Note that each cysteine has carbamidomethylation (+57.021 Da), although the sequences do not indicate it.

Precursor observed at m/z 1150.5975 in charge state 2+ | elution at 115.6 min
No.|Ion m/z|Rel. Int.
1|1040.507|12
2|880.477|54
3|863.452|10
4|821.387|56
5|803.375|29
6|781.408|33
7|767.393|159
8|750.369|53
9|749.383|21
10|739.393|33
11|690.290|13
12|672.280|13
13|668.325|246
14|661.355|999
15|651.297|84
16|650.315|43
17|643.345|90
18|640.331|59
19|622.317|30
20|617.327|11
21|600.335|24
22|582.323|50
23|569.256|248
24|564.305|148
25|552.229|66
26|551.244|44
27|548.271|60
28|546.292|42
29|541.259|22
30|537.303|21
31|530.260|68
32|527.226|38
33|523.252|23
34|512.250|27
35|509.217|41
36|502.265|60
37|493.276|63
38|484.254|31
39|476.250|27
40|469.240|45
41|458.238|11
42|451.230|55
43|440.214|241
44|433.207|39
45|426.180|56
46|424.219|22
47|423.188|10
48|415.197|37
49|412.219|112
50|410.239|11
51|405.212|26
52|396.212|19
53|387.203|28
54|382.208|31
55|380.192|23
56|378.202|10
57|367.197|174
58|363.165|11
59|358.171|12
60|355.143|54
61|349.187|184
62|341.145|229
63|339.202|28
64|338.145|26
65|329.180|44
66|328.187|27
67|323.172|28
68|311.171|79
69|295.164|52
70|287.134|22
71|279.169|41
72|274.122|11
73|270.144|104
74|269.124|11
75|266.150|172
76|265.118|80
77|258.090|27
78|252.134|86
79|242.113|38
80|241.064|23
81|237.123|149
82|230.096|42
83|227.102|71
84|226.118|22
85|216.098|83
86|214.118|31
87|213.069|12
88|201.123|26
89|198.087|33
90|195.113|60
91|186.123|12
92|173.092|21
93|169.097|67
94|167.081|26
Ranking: {"LNTASIPENVEVVICPPATYL": "90%"}
Modifications: only the fixed ones; Chemical formula: C103H166N24O33S; Calculated monoisotopic mass: 2299.1770 Da; Bonds covered: 7 of 20; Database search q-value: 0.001; Source protein: Triosephosphate isomerase (TPI1, P00942); Species: Saccharomyces cerevisiae; Precursor neutral mass: 2299.180 Da; Specificity: one end was not made by the enzyme; Stretches of unproven order: L1-T3, A4-I6, P7-I14, P17-A18, Y20-L21
Peak assignments: 252.134 is PAT-H2O internal | 266.150 is PPA internal | 269.124 is NTA-H2O internal | 270.144 is PAT internal | 287.134 is NTA internal | 295.164 is y2 | 311.171 is b3-H2O | 328.187 is VEV internal | 329.180 is b3 | 341.145 is PEN internal | 355.143 is CPP internal | 367.197 is PPAT internal | 378.202 is y3-H2O | 382.208 is b4-H2O | 396.212 is y3 | 426.180 is CPPA internal | 433.207 is PATY internal | 440.214 is PENV internal | 469.240 is b5-H2O | 530.260 is PPATY internal | 546.292 is y5-H2O | 564.305 is y5 | 569.256 is PENVE internal | 582.323 is b6-H2O | 600.335 is b6 | 643.345 is y6-H2O | 661.355 is y6 | 668.325 is PENVEV internal | 803.375 is y7-H2O | 821.387 is y7

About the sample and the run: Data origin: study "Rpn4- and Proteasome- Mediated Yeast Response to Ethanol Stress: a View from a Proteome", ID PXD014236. The specimen is from Saccharomyces cerevisiae. Conditions of this sample: medium: YPD. The proteins were cleaved with trypsin. Spectra from Q Exactive HF.